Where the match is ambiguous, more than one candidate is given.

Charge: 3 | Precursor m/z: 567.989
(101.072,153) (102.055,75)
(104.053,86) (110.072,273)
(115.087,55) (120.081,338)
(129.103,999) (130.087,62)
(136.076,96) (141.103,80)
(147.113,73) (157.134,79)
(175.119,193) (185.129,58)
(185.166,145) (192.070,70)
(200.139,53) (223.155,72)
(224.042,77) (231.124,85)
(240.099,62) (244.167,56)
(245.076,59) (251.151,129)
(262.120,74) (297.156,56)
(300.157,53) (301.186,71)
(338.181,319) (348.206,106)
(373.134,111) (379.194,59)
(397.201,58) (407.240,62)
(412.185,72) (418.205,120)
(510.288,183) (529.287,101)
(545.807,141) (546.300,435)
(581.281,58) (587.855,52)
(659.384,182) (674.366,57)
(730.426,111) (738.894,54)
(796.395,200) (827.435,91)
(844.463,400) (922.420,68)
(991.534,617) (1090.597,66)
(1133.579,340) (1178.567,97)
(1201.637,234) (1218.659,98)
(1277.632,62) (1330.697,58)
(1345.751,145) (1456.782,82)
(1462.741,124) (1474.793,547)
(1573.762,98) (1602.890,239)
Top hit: VKEGDVVIIRYEGPK - probable, 90%
Molecular formula: C77H128N20O23
Theoretical neutral mass: 1700.9461 Da
Share of listed intensity explained: 30%
Bond coverage: 6 of 14
Protein's organism: Bacillus subtilis
Measured neutral mass: 1700.945 Da
Stretches of unproven order: G4-E12
Identified fragments: 102.06 is E immonium, 129.10 is y1-H2O, 130.09 is y1-NH3, 136.08 is Y immonium, 147.11 is y1, 244.17 is y2, 301.19 is y3, 844.46 is y7-H2O, 1345.75 is y12, 1456.78 is y13-H2O, 1474.79 is y13, 1602.89 is y14

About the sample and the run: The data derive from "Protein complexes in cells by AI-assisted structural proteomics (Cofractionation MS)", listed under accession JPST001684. The specimen is from Bacillus subtilis subsp. subtilis str. 168. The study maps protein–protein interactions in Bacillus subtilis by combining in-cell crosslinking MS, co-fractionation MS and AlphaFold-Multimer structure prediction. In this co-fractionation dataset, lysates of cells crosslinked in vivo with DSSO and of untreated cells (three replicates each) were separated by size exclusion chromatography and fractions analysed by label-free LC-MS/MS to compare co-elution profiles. Sample conditions: strain: 168. Proteolytic enzyme: trypsin. The mass spectrometer used for acquisition was Q Exactive.